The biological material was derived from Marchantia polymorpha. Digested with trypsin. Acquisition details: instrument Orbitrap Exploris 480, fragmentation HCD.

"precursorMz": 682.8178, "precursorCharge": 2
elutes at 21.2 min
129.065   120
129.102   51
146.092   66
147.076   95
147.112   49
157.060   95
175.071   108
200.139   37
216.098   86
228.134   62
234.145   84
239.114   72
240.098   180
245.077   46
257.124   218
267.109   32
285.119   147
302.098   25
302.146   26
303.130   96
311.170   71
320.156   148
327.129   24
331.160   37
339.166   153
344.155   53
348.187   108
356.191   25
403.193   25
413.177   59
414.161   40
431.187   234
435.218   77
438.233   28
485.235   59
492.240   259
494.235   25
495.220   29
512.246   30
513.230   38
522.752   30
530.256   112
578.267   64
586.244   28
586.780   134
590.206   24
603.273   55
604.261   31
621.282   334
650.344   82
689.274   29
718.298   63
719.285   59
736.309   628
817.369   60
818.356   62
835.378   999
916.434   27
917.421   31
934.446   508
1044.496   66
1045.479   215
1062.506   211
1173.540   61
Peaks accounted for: y1 (147.11), y2 (234.15), y3 (348.19), y4 (435.22), y5 (492.24), y6 (621.28), y7 (736.31), y8 (835.38), y9 (934.45), y10 (1062.51), b2 (175.07), b3 (303.13), b4 (431.19), b5 (530.26), y1-H2O (129.10), y3-NH3 (331.16), y6-H2O (603.27), y6-NH3 (604.26), y7-H2O (718.30), y7-NH3 (719.29), y8-H2O (817.37), y8-NH3 (818.36), y9-H2O (916.43), y9-NH3 (917.42), y10-H2O (1044.50), y10-NH3 (1045.48), y10-H2O 2+ (522.75), y11-NH3 (1173.54), y11-H2O 2+ (586.78), b2-H2O (157.06), b3-H2O (285.12), b4-H2O (413.18), b4-NH3 (414.16), b5-H2O (512.25), b5-NH3 (513.23), a2 (147.08), a4 (403.19), internal-QV-CO (200.14), internal-SQ (216.10), internal-QV (228.13), internal-DE (245.08), internal-QQ (257.12), internal-DEG (302.10), internal-SQQ (344.16), internal-QQV (356.19)
Best hit: SSQQVVDEGSNSK 99%
Modifications: none
Chemical formula: C53H89N17O25
Calculated monoisotopic mass: 1363.6216 Da
Error: -0.4 ppm
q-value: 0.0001
Species: Marchantia polymorpha
Observed mass: 1363.621 Da
Order taken from the database: none